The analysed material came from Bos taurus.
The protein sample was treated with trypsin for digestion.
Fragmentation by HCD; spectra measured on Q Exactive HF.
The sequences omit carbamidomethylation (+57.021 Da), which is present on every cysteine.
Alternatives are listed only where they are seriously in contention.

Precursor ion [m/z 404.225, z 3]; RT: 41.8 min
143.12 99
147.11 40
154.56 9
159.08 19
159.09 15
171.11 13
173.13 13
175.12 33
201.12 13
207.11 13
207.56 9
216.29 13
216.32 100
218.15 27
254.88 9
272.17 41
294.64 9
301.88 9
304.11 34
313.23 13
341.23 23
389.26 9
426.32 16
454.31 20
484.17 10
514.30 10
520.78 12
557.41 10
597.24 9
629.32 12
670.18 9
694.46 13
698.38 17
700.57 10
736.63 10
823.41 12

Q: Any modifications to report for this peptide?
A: None.

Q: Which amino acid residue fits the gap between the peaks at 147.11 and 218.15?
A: The residue mass of alanine (A) is 71.04, which matches the gap of 71.04.

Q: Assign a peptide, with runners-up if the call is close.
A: GLGECHLLLAK - 99%

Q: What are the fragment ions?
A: a2 at 143.12; y1 at 147.11; b2 at 171.11; y2-NH3 at 201.12; y2 at 218.15; y9^2+ at 520.78; y5 at 557.41; y6 at 694.46

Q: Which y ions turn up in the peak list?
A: y1, y2, y5, y6 and y9.

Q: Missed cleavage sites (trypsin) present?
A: No missed cleavages.

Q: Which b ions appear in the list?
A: b2.

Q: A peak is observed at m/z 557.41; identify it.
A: The peak at m/z 557.41 is the ion y5, which here means the last 5 residues (LLLAK), charge 1+.